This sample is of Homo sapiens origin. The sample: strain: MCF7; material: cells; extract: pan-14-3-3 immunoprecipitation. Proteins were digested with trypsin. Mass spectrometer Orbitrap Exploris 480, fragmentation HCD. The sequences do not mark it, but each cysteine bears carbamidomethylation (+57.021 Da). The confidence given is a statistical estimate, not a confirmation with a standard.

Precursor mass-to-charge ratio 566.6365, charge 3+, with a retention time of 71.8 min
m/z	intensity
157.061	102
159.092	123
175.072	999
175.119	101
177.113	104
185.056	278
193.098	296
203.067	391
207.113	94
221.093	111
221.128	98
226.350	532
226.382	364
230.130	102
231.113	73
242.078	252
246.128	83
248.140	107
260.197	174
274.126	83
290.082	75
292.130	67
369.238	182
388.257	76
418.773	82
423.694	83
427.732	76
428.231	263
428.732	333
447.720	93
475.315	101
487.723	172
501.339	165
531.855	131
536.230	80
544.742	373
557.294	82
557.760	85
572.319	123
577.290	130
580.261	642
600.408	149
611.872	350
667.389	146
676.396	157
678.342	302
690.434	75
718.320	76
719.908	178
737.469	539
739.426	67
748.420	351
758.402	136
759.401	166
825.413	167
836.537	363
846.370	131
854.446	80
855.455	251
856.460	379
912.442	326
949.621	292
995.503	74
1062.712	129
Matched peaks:
175.07  a2
185.06  b2-H2O
203.07  b2
242.08  b3-H2O
260.20  y2
290.08  int. EC
369.24  y6 2+
388.26  y3
418.77  y7 2+
475.32  y8 2+
501.34  y4
531.86  y9 2+
600.41  y5
611.87  y10 2+
667.39  y11-H2O 2+
676.40  y11 2+
719.91  y12 2+
737.47  y6
748.42  y13 2+
836.54  y7
949.62  y8
1062.71  y9
Top hit: DSGSECLLVHVLQLK
Match confidence: 0.99
Mods: only the fixed ones
Elemental formula: C73H124N20O24S
Precursor mass error: +3.4 ppm
Intensity explained: 44%
Bond coverage: 12 of 14
Protein match: Protein WWC3 (WWC3, Q9ULE0)
Location: 735-749
Protein's organism: Homo sapiens
Neutral mass: 1696.888 Da
Order taken from the database: D1-S2, L14-K15